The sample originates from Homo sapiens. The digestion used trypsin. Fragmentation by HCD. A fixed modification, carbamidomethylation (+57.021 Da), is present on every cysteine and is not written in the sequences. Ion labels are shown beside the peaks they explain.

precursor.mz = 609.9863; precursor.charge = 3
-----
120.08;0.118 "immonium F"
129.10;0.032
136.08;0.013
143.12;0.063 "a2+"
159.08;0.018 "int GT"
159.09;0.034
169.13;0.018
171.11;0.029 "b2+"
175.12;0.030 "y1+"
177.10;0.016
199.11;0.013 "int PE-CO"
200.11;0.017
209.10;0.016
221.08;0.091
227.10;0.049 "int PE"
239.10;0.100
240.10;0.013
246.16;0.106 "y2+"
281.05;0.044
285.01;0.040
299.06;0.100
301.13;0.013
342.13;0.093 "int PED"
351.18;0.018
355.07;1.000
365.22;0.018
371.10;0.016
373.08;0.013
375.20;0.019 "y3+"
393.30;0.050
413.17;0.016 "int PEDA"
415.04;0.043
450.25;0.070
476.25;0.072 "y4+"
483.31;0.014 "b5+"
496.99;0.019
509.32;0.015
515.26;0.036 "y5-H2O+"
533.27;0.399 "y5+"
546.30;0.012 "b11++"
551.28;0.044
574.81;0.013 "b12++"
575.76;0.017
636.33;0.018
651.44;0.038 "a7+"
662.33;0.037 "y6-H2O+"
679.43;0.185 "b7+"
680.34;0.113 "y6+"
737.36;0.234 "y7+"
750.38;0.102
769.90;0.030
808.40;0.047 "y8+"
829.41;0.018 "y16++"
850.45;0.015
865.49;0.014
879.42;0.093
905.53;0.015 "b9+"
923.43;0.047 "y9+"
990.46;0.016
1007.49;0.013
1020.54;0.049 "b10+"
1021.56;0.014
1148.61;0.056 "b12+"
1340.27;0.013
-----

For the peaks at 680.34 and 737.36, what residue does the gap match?
Gap 57.02: glycine (G), residue mass 57.02.

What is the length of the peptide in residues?
Length: 18 residues.

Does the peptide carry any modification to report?
None to report.

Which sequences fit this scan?
GLGVRPVPEDAGFGTEAR
Confidence: secure, 99%

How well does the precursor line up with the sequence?
Taking 609.9831 as the calculated m/z, the error equals +5.2 ppm.

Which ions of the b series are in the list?
b2, b5, b7, b9, b10, b11 and b12.

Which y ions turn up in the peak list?
y1, y2, y3, y4, y5, y6, y7, y8, y9 and y16.

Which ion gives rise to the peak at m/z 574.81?
It is b12++ at m/z 574.81: the first 12 residues (GLGVRPVPEDAG), charge 2+.